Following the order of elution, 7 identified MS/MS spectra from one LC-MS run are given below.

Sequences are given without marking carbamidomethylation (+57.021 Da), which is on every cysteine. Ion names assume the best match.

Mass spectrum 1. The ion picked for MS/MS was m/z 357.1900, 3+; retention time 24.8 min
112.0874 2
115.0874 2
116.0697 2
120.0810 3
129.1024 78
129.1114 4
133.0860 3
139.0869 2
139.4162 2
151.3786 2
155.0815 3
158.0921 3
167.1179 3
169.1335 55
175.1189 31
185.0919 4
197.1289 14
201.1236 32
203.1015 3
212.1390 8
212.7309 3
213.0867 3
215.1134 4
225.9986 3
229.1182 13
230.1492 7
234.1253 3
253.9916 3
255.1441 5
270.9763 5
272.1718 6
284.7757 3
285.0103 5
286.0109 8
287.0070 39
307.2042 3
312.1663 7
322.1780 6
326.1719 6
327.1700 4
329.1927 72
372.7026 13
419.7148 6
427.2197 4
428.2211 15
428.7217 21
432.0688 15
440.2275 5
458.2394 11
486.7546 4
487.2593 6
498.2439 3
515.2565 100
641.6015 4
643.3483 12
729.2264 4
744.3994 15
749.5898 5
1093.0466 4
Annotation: [(175.1189, "y(1)"), (272.1718, "y(2)"), (329.1927, "y(3)"), (458.2394, "y(4)"), (515.2565, "y(5)"), (643.3483, "y(6)"), (322.1780, "y(6)(2+)"), (744.3994, "y(7)"), (372.7026, "y(7)(2+)"), (486.7546, "y(9)(2+)"), (197.1289, "b(2)"), (326.1719, "b(3)"), (427.2197, "b(4)"), (158.0921, "y(1)-NH3"), (255.1441, "y(2)-NH3"), (312.1663, "y(3)-NH3"), (440.2275, "y(4)-H2O"), (428.2211, "y(8)-H2O(2+)"), (169.1335, "a(2)"), (155.0815, "internal-GP"), (201.1236, "internal-VE-CO"), (212.1390, "internal-TK-H2O"), (229.1182, "internal-VE"), (230.1492, "internal-TK"), (112.0874, "Imm-R-NH3")]
Best hit: PVETKGEGPR, probability 0.90

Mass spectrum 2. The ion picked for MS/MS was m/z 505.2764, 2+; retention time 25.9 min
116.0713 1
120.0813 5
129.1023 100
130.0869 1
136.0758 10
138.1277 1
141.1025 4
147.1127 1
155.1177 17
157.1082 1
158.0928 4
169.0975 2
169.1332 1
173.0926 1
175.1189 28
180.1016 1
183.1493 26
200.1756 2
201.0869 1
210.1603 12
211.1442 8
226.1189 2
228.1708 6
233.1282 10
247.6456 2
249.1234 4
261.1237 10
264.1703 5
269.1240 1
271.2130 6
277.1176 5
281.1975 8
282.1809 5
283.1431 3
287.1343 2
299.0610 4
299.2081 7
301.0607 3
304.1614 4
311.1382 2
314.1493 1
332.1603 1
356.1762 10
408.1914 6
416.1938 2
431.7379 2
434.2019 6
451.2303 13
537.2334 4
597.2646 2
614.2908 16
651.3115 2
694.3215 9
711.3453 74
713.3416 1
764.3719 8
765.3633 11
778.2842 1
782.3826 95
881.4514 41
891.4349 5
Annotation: [(175.1189, "y(1)"), (304.1614, "y(2)"), (451.2303, "y(3)"), (614.2908, "y(4)"), (711.3453, "y(5)"), (356.1762, "y(5)(2+)"), (782.3826, "y(6)"), (881.4514, "y(7)"), (228.1708, "b(2)"), (299.2081, "b(3)"), (157.1082, "y(1)-H2O"), (158.0928, "y(1)-NH3"), (287.1343, "y(2)-NH3"), (434.2019, "y(3)-NH3"), (597.2646, "y(4)-NH3"), (694.3215, "y(5)-NH3"), (764.3719, "y(6)-H2O"), (765.3633, "y(6)-NH3"), (210.1603, "b(2)-H2O"), (211.1442, "b(2)-NH3"), (281.1975, "b(3)-H2O"), (282.1809, "b(3)-NH3"), (200.1756, "a(2)"), (271.2130, "a(3)"), (141.1025, "internal-AP-CO"), (169.0975, "internal-AP"), (233.1282, "internal-PY-CO"), (249.1234, "internal-FE-CO"), (261.1237, "internal-PY"), (277.1176, "internal-FE"), (283.1431, "internal-YF-CO"), (311.1382, "internal-YF"), (332.1603, "internal-APY"), (408.1914, "internal-PYF"), (537.2334, "internal-PYFE"), (120.0813, "Imm-F"), (136.0758, "Imm-Y")]
Best hit: KVAPYFER, probability 0.99

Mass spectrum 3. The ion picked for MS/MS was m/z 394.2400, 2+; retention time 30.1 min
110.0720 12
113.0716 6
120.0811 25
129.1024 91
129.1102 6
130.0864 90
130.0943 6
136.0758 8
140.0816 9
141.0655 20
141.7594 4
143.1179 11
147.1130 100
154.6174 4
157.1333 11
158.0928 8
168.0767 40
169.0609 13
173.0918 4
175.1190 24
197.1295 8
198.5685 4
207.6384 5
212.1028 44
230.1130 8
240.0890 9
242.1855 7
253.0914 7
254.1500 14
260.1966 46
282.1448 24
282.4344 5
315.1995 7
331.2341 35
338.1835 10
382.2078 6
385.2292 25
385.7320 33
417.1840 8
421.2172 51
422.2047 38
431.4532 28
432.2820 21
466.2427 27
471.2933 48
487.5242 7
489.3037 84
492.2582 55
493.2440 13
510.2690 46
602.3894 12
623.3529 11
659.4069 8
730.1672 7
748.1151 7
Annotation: [(147.1130, "y(1)"), (260.1966, "y(2)"), (331.2341, "y(3)"), (432.2820, "y(4)"), (489.3037, "y(5)"), (602.3894, "y(6)"), (659.4069, "y(7)"), (129.1024, "y(1)-H2O"), (130.0864, "y(1)-NH3"), (242.1855, "y(2)-H2O"), (207.6384, "y(4)-H2O(2+)"), (471.2933, "y(5)-H2O"), (168.0767, "b(2)-H2O"), (169.0609, "b(2)-NH3"), (282.1448, "b(3)-NH3"), (338.1835, "b(4)-H2O"), (510.2690, "b(6)-H2O"), (623.3529, "b(7)-H2O"), (158.0928, "a(2)"), (385.2292, "p-H2O(2+)"), (173.0918, "internal-TA"), (212.1028, "internal-GTA-H2O"), (230.1130, "internal-GTA")]
Best hit: QGLGTALK, probability 0.90

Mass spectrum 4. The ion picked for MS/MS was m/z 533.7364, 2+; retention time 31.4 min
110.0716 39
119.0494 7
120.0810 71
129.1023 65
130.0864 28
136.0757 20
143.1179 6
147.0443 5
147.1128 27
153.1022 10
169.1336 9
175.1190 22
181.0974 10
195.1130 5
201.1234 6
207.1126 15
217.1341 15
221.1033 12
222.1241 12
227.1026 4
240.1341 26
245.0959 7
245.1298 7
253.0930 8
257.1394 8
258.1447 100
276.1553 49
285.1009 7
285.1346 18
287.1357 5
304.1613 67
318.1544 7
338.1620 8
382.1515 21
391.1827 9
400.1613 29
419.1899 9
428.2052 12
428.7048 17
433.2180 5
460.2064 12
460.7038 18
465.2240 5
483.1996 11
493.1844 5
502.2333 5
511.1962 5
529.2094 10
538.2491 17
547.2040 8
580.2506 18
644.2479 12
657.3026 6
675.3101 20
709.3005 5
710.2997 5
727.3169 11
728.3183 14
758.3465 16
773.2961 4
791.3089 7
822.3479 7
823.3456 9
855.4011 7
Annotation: [(147.1128, "y(1)"), (276.1553, "y(2)"), (391.1827, "y(3)"), (538.2491, "y(4)"), (675.3101, "y(5)"), (338.1620, "y(5)(2+)"), (822.3479, "y(6)"), (460.2064, "y(7)(2+)"), (245.1298, "b(2)"), (791.3089, "b(6)"), (129.1023, "y(1)-H2O"), (130.0864, "y(1)-NH3"), (258.1447, "y(2)-H2O"), (657.3026, "y(5)-H2O"), (758.3465, "y(6)-CH4SO"), (855.4011, "y(7)-CH4SO"), (428.2052, "y(7)-CH4SO(2+)"), (465.2240, "b(4)-CH4SO"), (727.3169, "b(6)-CH4SO"), (773.2961, "b(6)-H2O"), (217.1341, "a(2)"), (245.0959, "internal-PM(+15.99)"), (257.1394, "internal-HF-CO"), (285.1009, "internal-M(+15.99)H"), (285.1346, "internal-HF"), (382.1515, "internal-PM(+15.99)H"), (400.1613, "internal-HFD"), (644.2479, "internal-PM(+15.99)HFD"), (110.0716, "Imm-H"), (120.0810, "Imm-F")]
Best hit: FPM(+15.99)HFDEK, probability 0.99

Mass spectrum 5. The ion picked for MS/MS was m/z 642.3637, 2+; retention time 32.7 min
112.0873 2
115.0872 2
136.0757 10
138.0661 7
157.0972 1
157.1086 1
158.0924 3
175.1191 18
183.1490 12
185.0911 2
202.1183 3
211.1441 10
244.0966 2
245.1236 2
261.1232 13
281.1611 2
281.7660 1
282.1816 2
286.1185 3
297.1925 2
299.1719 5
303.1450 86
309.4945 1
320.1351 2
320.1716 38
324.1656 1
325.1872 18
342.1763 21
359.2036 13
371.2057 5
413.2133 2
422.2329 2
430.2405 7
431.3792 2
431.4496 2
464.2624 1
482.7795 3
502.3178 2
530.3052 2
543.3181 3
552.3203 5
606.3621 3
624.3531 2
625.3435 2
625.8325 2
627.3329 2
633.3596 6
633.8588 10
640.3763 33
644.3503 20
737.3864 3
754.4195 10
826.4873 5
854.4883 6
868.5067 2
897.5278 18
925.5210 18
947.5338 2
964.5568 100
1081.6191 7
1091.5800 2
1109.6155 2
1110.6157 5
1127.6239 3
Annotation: [(175.1191, "y(1)"), (359.2036, "y(3)"), (430.2405, "y(4)"), (640.3763, "y(6)"), (754.4195, "y(7)"), (964.5568, "y(9)"), (482.7795, "y(9)(2+)"), (320.1716, "b(2)"), (530.3052, "b(4)"), (644.3503, "b(5)"), (371.2057, "b(6)(2+)"), (854.4883, "b(7)"), (925.5210, "b(8)"), (1109.6155, "b(10)"), (157.1086, "y(1)-H2O"), (158.0924, "y(1)-NH3"), (245.1236, "y(2)-NH3"), (342.1763, "y(3)-NH3"), (413.2133, "y(4)-NH3"), (737.3864, "y(7)-NH3"), (947.5338, "y(9)-NH3"), (552.3203, "y(10)-NH3(2+)"), (303.1450, "b(2)-NH3"), (826.4873, "a(7)"), (897.5278, "a(8)"), (1081.6191, "a(10)"), (633.3596, "p-H2O(2+)"), (157.0972, "internal-PS-CO"), (183.1490, "internal-PL-CO"), (185.0911, "internal-PS"), (211.1441, "internal-PL"), (282.1816, "internal-PLA"), (325.1872, "internal-PLN"), (606.3621, "internal-PLNPLA"), (112.0873, "Imm-R-NH3"), (136.0757, "Imm-Y")]
Best hit: YRPLNPLAPSR, probability 0.99

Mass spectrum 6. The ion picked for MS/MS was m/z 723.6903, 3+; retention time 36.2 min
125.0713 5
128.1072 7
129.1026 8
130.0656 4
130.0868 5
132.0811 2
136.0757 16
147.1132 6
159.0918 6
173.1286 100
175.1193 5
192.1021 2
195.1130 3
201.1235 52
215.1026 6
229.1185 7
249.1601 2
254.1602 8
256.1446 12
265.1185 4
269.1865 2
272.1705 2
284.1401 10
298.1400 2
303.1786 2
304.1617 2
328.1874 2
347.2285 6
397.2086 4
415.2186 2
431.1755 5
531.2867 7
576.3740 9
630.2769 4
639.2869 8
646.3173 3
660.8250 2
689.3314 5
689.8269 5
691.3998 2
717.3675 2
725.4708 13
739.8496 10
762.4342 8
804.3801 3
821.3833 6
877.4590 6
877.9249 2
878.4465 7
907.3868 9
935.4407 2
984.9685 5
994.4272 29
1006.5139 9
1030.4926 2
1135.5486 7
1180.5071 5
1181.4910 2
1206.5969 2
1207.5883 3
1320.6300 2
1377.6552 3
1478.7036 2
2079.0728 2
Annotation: [(1320.6300, "y(12)"), (660.8250, "y(12)(2+)"), (1377.6552, "y(13)"), (689.3314, "y(13)(2+)"), (1478.7036, "y(14)"), (739.8496, "y(14)(2+)"), (821.3833, "y(15)(2+)"), (877.9249, "y(16)(2+)"), (935.4407, "y(17)(2+)"), (984.9685, "y(18)(2+)"), (201.1235, "b(2)"), (415.2186, "b(4)"), (397.2086, "b(4)-H2O"), (173.1286, "a(2)"), (215.1026, "internal-VD"), (229.1185, "internal-DL"), (265.1185, "internal-YT"), (328.1874, "internal-IVD"), (136.0757, "Imm-Y"), (689.8269, "y(13)(2+) isotope")]
Best hit: SIVDLYTGN(+0.98)AEEDADTKTLL, probability 0.90

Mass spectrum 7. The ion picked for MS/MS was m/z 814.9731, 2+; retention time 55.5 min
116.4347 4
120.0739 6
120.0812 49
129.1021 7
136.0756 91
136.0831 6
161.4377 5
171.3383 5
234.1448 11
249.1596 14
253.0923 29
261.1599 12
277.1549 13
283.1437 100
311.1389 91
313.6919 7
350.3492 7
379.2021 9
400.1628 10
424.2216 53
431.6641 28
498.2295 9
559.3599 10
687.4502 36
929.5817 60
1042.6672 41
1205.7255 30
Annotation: [(234.1448, "y(2)"), (687.4502, "y(6)"), (929.5817, "y(8)"), (1042.6672, "y(9)"), (1205.7255, "y(10)"), (311.1389, "b(2)"), (424.2216, "b(3)"), (129.1021, "y(1)-H2O"), (283.1437, "a(2)"), (249.1596, "internal-LY-CO"), (261.1599, "internal-FL"), (277.1549, "internal-LY"), (120.0812, "Imm-F"), (136.0756, "Imm-Y")]
Best hit: YFLYLIELRALSK, probability 0.99

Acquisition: Material from Homo sapiens was analysed. Frag. method: HCD.